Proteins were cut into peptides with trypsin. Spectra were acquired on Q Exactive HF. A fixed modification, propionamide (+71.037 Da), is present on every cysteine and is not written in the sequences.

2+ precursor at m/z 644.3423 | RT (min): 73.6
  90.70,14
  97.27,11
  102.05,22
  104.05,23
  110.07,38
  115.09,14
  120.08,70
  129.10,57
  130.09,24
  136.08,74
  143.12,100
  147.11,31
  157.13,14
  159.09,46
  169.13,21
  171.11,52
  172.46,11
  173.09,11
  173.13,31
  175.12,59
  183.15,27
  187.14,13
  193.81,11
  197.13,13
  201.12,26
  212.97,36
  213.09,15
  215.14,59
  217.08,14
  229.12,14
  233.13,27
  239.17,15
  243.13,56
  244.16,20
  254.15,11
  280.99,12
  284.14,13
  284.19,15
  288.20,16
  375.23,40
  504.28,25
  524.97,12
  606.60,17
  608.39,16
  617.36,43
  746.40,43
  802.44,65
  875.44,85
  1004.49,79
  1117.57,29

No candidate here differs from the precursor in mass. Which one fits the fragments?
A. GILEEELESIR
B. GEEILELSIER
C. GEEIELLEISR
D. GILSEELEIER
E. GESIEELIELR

Answer: A
Totals of matched b and y ions: 11 for A, 4 for B, 4 for C, 5 for D and 2 for E.

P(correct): 0.99
Fragment annotation: 143.12 [a2]; 875.44 [y7]; 1004.49 [y8]; 175.12 [y1]; 171.11 [b2]; 746.40 [y6]; 617.36 [y5]; 375.23 [y3]; 1117.57 [y9]; 504.28 [y4]; 102.05 [Imm-E]; 288.20 [y2]; 284.19 [b3]